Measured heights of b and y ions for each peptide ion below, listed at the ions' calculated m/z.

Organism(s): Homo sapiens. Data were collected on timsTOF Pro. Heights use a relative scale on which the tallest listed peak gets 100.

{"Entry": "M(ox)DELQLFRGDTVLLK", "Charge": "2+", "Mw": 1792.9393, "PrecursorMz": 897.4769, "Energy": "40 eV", "mz": [260.197,392.112,472.349,573.397,633.255,746.339,893.407,901.547,1048.615,1221.557], "intensity": [100,72,90,76,37,38,35,41,83,49], "ion": ["y2","b3","y4","y5","b5","b6","b7","y8","y9","b10"]}